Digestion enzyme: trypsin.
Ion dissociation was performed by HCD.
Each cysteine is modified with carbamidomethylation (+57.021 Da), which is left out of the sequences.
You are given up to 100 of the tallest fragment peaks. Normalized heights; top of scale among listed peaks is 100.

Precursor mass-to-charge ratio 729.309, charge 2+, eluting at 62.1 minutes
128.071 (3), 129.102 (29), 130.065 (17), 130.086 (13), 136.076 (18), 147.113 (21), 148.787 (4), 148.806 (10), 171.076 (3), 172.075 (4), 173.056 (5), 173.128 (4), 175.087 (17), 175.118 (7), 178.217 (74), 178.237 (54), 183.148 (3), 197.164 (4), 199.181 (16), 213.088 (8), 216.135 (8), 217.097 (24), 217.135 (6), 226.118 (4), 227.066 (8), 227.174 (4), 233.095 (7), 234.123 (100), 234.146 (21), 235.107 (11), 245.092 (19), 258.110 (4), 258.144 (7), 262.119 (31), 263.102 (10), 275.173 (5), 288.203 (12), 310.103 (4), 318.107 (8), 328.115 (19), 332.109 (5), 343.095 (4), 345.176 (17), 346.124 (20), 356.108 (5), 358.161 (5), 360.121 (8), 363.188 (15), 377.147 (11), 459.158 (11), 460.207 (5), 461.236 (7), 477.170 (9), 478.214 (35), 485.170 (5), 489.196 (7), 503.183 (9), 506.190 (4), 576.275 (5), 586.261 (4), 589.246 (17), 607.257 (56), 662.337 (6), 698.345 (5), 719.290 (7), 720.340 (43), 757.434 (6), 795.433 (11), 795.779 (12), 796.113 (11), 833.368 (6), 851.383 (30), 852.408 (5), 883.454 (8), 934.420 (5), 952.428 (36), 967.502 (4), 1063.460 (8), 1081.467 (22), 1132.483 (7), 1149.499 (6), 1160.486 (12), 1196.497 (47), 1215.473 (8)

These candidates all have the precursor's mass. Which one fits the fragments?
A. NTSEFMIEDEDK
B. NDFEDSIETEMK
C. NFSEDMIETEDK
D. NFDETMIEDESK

Answer: D, NFDETMIEDESK. Match counts for b and y ions: 2 for A, 5 for B, 3 for C and 13 for D.

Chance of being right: 99%
What each peak is: 129.102 = y1-H2O, 130.086 = y1-NH3, 147.113 = y1, 216.135 = y2-H2O, 233.095 = internal-TM, 234.123 = a2, 234.146 = y2, 235.107 = internal-FD-CO, 245.092 = b2-NH3, 262.119 = b2, 263.102 = internal-FD, 328.115 = internal-DET-H2O, 332.109 = internal-DES, 345.176 = y3-H2O, 346.124 = internal-DET, 358.161 = internal-IED, 360.121 = b3-NH3, 363.188 = y3, 377.147 = b3, 460.207 = y4-H2O, 478.214 = y4, 506.190 = b4, 589.246 = y5-H2O, 607.257 = y5, 720.340 = y6, 833.368 = y7-H2O, 851.383 = y7, 934.420 = y8-H2O, 952.428 = y8, 1063.460 = y9-H2O, 1081.467 = y9, 1196.497 = y10